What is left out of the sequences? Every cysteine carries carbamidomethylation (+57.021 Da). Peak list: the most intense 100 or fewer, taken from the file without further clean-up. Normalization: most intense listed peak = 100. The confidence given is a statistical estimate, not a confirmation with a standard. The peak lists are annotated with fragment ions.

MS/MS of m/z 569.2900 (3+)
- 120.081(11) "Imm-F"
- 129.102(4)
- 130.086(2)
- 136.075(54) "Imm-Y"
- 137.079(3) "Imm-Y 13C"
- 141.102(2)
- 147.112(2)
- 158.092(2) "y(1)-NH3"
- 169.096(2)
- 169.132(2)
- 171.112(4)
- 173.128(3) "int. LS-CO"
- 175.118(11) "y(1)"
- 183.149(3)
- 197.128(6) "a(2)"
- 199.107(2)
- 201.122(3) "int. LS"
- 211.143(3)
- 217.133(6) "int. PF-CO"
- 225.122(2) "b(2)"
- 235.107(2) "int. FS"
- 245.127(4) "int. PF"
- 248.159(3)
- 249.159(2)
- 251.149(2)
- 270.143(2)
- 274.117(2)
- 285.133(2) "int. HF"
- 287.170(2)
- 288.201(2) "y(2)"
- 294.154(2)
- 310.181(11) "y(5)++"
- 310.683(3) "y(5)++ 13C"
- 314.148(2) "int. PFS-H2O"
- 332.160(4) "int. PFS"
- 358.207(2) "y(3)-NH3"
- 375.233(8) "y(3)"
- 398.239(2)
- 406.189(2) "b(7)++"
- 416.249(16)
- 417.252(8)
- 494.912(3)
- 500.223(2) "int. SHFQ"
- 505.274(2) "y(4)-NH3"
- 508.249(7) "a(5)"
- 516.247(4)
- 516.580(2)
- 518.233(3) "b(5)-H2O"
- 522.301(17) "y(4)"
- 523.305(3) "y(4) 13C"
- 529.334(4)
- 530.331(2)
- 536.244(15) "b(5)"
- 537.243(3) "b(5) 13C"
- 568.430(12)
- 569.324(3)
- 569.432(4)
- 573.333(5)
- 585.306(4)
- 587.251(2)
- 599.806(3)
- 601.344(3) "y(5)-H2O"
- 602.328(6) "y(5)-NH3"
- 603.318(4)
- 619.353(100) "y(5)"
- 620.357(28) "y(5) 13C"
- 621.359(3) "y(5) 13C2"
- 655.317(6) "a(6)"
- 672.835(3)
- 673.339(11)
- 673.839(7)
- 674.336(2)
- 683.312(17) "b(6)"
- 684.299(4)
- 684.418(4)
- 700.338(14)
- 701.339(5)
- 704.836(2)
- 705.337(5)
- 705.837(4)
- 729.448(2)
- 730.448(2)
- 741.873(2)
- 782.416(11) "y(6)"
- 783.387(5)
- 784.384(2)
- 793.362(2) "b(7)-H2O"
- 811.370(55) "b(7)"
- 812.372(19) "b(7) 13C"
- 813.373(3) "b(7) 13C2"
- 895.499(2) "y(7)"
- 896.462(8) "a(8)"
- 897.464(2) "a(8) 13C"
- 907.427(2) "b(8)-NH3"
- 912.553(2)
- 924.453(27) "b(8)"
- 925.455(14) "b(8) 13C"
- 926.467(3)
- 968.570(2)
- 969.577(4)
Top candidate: [-17.0265]-QLSSHFQIYPFSLR
Reliability: fairly high
Formula: C81H116N20O21 | Precursor error: -8.3 ppm | From protein: Ethanolaminephosphotransferase 1 (SELENOI, Q9C0D9) | Measured neutral mass: 1704.848 Da | Order not fixed by the main ion series: Q1-L2, S3-H5

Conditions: organism=Homo sapiens. Recorded for this sample: run type: fraction series; strain: HEK293; material: cells; dose: 1 mg peptide; fraction: 06. Digest: trypsin. Which fragmentation method? HCD.